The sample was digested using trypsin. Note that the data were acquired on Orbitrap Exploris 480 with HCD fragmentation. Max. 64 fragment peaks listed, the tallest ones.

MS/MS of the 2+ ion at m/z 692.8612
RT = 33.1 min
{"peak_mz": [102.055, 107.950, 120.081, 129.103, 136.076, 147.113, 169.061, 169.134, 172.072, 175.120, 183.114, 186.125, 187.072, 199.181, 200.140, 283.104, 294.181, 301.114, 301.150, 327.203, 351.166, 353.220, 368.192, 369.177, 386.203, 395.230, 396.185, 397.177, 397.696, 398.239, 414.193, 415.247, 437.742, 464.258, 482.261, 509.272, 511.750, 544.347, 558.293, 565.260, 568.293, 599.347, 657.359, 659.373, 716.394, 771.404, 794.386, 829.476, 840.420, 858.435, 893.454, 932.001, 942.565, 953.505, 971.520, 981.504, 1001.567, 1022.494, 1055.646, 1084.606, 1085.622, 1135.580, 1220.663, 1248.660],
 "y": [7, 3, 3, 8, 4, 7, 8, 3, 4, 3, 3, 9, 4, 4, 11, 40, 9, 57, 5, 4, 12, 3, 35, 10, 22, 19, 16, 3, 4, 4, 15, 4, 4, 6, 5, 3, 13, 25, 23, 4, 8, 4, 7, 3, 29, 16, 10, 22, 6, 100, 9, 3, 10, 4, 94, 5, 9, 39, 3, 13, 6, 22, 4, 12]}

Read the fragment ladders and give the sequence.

Precursor m/z = 692.8612, charge = 2+, neutral mass = 1383.708 Da.

The y ions, taken from the C-terminus, build up from water plus a proton (19.018):
y1 147.113: +128.095 = K
y2 294.181: +147.068 = F
y3 395.230: +101.049 = T
y4 558.293: +163.063 = Y
y5 657.359: +99.066 = V
y6 771.404: +114.045 = N
y7 858.435: +87.031 = S
y8 971.520: +113.085 = L/I
y9 1084.606: +113.086 = L/I
Going from the last y ion to the whole peptide (MH+): 300.11 = possibly H + Y, or N + W

Series: b; read from: N-terminus; start: a proton (1.007):
b? 187.072: +186.065 = possibly W, or A + D, or E + G
b? 301.114: +114.042 = N

Reading, N- to C-terminus: <186.065>NLLSNVYTFK (unresolved stretches are given as masses). Read L as L or I.

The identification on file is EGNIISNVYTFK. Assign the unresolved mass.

The gap of 186.065 is EG, calculated 186.064.
Whole peptide: calculated 1383.703 Da, measured 1383.708.

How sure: high, 99%
Matched peaks: 147.113 is y1, 294.181 is y2, 395.230 is y3, 558.293 is y4, 657.359 is y5, 771.404 is y6, 386.203 is y6^2, 858.435 is y7, 971.520 is y8, 1084.606 is y9, 187.072 is b2, 301.114 is b3, 129.103 is y1-18, 840.420 is y7-18, 953.505 is y8-18, 169.061 is b2-18, 283.104 is b3-18, 396.185 is b4-18, 397.177 is b4-17, 509.272 is b5-18, 102.055 is a1, 172.072 is GN internal, 301.150 is SNV internal, 398.239 is GNII internal, 120.081 is Imm-F, 136.076 is Imm-Y
Probably co-isolated: YFRPTEVELLIGDPTKAK (3+), giving 544.347 is y5, 659.373 is y6, 716.394 is y7, 794.386 is b6, 829.476 is y8, 893.454 is b7, 942.565 is y9, 1022.494 is b8, 1055.646 is y10, 1135.580 is b9, 1248.660 is b10